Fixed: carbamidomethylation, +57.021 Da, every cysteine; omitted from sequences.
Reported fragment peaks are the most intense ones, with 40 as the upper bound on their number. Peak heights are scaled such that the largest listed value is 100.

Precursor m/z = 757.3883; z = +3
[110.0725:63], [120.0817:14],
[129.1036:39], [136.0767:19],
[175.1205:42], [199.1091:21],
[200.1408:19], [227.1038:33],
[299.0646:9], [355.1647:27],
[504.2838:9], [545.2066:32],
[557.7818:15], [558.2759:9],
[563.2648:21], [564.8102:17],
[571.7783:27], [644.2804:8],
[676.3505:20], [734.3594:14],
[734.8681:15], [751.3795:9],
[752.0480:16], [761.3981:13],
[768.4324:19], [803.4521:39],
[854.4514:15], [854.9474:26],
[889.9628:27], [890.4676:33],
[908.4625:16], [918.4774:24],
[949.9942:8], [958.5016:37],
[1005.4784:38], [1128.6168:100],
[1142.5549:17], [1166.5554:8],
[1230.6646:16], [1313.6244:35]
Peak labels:
| m/z | ion |
|---|---|
| 175.12 | y1 +R |
| 504.28 | y4 +LTD |
| 803.45 | y6 +WL |
| 918.48 | y7 +D |
| 1128.62 | y9 +PL |
| 564.81 | y9++ |
| 761.40 | y13++ |
| 854.45 | y15++ +SV |
| 889.96 | y16++ +A |
| 958.50 | y17++ +H |
| 227.10 | b2 +PE |
| 355.16 | b3 +Q |
| 563.26 | b5 +HA |
| 1005.48 | b10 |
| 1142.55 | b11 +H |
| 571.78 | b11++ |
| 734.36 | b14++ +PLD |
| 949.99 | y17-NH3++ |
| 199.11 | a2 |
| 751.38 | precursor-H2O+++ |
| 110.07 | imm H |
| 854.95 | y15++ 13C |
| 890.47 | y16++ 13C |
Peptide matches:
1) PEQHASVAGQHPLDWLLTDR	confident, 99%
Chemical formula: C100H152N30O31 | Error: +8.4 ppm | Observed mass: 2269.143 Da | Stretches of unproven order: P1-E2, S6-V7, A8-Q10, P12-L13, W15-L16, L17-D19

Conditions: This one is from Homo sapiens. MS2 fragmentation method: HCD.